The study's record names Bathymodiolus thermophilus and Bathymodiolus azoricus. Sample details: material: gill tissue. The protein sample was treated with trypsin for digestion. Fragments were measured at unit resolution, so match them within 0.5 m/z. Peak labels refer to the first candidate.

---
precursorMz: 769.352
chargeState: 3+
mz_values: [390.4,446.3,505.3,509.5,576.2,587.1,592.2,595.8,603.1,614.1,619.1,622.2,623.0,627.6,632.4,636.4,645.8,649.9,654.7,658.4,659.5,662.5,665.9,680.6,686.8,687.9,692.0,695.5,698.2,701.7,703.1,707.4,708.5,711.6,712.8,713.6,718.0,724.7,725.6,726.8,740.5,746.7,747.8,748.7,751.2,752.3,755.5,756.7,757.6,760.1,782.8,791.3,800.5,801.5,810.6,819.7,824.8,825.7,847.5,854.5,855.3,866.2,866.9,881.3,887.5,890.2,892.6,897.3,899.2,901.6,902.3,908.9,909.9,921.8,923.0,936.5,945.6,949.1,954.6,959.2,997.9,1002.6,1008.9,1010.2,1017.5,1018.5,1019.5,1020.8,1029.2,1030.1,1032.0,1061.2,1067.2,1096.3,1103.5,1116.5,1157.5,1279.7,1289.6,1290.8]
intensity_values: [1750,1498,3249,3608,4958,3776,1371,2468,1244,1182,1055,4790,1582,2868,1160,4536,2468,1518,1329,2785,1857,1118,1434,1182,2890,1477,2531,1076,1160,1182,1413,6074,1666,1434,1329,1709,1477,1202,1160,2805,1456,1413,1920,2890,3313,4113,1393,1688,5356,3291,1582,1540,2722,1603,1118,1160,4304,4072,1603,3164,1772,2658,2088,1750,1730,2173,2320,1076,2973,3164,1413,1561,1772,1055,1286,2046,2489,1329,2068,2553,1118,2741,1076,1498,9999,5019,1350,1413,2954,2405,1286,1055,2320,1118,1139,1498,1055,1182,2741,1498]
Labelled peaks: y5 at 505.3, y9²⁺ at 509.5, y6 at 576.2, b12-H2O²⁺ at 636.4, b6 at 658.4, y7 at 707.4, y7 isotope at 708.5, b7 at 755.5, b14²⁺ at 800.5, y15²⁺ at 824.8, y8 at 854.5, y8 isotope at 855.3, b16²⁺ at 901.6, y17²⁺ at 945.6, b17²⁺ at 959.2, b18²⁺ at 1002.6, y18²⁺ at 1010.2, y9 at 1017.5, y9 isotope at 1018.5, y10 at 1116.5, b12 at 1289.6, b12 isotope at 1290.8
Candidate peptides:
1. GETEKLPSFNSVYM[Oxidation]MADSGAR (prob. 98%)
Mods: oxidation on M14
Elemental formula: C97H152N26O35S2
Share of listed intensity explained: 34%
Cleavages seen: 12 of 20
Neutral mass: 2305.034 Da
Stretches of unproven order: G1-T3, K5-L6, S8-S11, G19-R21